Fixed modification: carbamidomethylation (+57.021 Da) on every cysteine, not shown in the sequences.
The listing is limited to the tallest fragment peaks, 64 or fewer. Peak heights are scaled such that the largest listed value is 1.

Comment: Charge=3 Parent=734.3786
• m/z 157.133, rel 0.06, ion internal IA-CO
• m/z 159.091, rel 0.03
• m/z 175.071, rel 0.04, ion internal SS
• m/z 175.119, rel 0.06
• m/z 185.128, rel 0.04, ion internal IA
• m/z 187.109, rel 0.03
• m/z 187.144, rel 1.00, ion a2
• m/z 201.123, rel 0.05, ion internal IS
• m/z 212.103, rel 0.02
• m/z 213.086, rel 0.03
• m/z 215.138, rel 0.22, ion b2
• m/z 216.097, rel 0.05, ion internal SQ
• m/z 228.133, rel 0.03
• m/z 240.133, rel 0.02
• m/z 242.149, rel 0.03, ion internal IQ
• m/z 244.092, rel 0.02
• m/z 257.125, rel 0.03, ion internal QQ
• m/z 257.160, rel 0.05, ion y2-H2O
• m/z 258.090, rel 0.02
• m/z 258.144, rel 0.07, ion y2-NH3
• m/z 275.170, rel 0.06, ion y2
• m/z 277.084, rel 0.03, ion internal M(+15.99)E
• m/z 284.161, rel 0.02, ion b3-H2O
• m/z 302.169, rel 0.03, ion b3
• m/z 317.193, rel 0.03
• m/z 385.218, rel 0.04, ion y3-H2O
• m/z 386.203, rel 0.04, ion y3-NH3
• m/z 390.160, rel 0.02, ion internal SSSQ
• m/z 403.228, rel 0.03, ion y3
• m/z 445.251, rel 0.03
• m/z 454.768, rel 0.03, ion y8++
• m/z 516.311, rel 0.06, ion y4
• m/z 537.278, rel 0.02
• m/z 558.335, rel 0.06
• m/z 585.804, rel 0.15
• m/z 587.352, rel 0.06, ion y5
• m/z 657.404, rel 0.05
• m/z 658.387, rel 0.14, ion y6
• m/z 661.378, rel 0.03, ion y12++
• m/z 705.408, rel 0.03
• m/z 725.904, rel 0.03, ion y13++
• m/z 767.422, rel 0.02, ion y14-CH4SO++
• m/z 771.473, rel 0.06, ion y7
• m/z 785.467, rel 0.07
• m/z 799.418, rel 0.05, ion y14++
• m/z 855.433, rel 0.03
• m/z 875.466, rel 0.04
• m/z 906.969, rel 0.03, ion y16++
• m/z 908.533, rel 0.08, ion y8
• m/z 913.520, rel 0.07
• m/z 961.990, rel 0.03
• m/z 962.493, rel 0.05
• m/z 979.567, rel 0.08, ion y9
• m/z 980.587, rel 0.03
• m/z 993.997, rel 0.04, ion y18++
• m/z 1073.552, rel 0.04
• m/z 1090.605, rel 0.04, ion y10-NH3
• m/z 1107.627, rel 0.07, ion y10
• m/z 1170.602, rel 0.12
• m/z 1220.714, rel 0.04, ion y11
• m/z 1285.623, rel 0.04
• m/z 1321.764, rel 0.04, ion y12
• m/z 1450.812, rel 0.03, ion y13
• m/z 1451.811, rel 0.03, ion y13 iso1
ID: TISSSQM(+15.99)ETIQAHIAALQQK [0.99]
Modified residues: oxidation on M7
Formula: C92H157N27O33S
Calculated monoisotopic mass: 2200.1158 Da
Intensity explained: 71%
Cleavages seen: 16 of 19
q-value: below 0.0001
From protein: Transketolase-like pyrimidine-binding domain-containing protein (PTTT1_LOCUS10508, A0A8J9SH34)
Precursor neutral mass: 2200.114 Da
Order not fixed by the main ion series: T1-I2, S5-Q6, Q19-K20

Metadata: Derived from Phaeodactylum tricornutum. Protease used: trypsin. Acquired on Q Exactive Plus.